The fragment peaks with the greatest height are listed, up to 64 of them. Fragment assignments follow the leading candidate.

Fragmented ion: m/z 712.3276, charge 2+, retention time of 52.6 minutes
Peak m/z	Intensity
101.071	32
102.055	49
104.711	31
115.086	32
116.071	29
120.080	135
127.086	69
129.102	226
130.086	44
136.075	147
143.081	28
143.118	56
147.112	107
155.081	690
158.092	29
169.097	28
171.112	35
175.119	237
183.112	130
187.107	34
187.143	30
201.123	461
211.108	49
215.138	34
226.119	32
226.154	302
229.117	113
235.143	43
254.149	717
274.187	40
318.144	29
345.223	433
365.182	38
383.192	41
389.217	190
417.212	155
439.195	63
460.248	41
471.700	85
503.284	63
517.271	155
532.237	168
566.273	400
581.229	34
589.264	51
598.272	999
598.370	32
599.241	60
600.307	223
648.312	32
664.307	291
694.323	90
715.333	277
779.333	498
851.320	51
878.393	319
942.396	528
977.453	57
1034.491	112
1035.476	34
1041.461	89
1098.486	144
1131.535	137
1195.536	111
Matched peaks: y1 175.119, y2 274.187, y3 345.223, y4 460.248, y5 517.271, y6 664.307, y7 779.333, y8 942.396, y8++ 471.700, y9 1041.461, y10 1098.486, y11 1195.536, y11++ 598.272, b2 229.117, b4 383.192, y1-NH3 158.092, y6-CH4SO 600.307, y7-CH4SO 715.333, y8-CH4SO 878.393, y10-CH4SO 1034.491, y11-CH4SO 1131.535, y11-CH4SO++ 566.273, y11-H2O++ 589.264, b2-H2O 211.108, b4-H2O 365.182, a1 102.055, a2 201.123, internal PG-CO 127.086, internal AV-CO 143.118, internal PG 155.081, internal AV 171.112, internal VPG 254.149, internal PGVY 417.212, internal PGVYD 532.237, Imm-Y 136.075
Sequence: EVPGVYDM[+15.9949]GN[+0.9840]AVR
Estimated confidence: 99%
Modifications: oxidation on M8 and deamidation on N10
Molecular formula: C60H94N16O22S
Mass error: -3.0 ppm
Explained intensity: 80%
Neutral mass: 1422.641 Da
Order not fixed by the main ion series: E1-V2

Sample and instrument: The proteins underwent trypsin digestion. Tandem mass spectra were obtained on Q Exactive Plus by means of HCD fragmentation.